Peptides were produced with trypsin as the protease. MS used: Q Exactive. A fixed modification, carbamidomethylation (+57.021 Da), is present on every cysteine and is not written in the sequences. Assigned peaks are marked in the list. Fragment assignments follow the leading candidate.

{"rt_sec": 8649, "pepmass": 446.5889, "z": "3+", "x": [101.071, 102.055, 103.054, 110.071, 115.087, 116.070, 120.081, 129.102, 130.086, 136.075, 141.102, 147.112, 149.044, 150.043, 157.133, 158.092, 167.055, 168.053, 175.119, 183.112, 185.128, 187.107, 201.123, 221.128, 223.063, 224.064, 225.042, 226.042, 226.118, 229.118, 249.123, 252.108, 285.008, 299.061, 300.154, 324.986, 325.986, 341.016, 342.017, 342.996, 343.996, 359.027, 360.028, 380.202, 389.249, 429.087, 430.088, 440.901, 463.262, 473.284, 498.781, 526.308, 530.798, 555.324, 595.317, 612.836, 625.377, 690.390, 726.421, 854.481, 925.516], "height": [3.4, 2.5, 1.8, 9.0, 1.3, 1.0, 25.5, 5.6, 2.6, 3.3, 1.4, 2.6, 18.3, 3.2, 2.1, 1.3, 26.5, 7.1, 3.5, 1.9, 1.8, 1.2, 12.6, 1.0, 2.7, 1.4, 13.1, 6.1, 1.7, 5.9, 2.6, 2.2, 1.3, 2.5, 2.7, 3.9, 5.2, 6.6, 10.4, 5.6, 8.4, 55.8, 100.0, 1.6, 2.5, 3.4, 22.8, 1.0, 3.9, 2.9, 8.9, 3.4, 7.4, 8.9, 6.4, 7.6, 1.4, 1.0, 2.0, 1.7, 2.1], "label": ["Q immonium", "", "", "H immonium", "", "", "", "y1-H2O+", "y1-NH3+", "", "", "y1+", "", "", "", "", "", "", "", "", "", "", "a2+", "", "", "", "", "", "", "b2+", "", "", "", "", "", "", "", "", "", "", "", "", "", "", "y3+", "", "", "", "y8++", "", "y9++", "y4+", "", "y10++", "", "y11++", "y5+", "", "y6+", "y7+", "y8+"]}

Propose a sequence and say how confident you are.
LDIAAQTVHNKK 0.99

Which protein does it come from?
BMA-CCG-1, isoform a (bma-ccg-1, A0A0K0JR01), residues 82 to 93.

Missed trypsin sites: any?
missed=1; after K11.

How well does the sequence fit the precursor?
Since the calculated m/z is 446.5894, the error works out to -1.1 ppm.